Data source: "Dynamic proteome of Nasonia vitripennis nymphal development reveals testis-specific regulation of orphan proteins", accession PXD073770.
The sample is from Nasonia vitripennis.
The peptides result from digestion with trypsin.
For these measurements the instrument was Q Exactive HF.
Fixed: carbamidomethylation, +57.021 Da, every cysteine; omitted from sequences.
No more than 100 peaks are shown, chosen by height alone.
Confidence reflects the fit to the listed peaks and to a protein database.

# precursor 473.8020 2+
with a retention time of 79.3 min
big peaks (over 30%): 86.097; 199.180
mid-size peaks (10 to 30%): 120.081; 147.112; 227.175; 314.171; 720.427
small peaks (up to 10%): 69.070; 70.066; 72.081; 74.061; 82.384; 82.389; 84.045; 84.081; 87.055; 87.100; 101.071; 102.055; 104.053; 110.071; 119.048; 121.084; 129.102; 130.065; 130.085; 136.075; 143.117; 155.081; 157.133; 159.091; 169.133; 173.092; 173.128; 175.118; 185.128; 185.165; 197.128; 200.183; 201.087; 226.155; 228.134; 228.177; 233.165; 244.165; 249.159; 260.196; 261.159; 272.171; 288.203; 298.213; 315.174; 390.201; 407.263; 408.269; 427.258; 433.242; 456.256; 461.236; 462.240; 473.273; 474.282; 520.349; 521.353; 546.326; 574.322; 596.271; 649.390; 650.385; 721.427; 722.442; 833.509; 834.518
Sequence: LLAEIFLK
Conf.: near certain
PTMs: none; Molecular formula: C47H79N9O11; Monoisotopic mass: 945.5899 Da; Explained intensity: 83%; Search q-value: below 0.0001; Observed mass: 945.589 Da
Peak labels:
ion	m/z
y1	147.112
y2	260.196
y3	407.263
y4	520.349
y5	649.390
y6	720.427
y7	833.509
b2	227.175
b3	298.213
b4	427.258
y1-H2O	129.102
y1-NH3	130.085
a2	199.180
internal LA-CO	157.133
internal AE-CO	173.092
internal LA	185.128
internal AE	201.087
internal IF-CO	233.165
internal IF	261.159
internal LAE	314.171
internal EIF	390.201
internal AEIF	461.236
immonium E-H2O	84.045
immonium K-NH3	84.081
immonium L/I	86.097
immonium E	102.055
immonium F	120.081
immonium L/I isotope	87.100
immonium F isotope	121.084
a2 isotope	200.183
b2 isotope	228.177
internal LAE isotope	315.174
y3 isotope	408.269
internal AEIF isotope	462.240
y4 isotope	521.353
y6 isotope	721.427
y7 isotope	834.518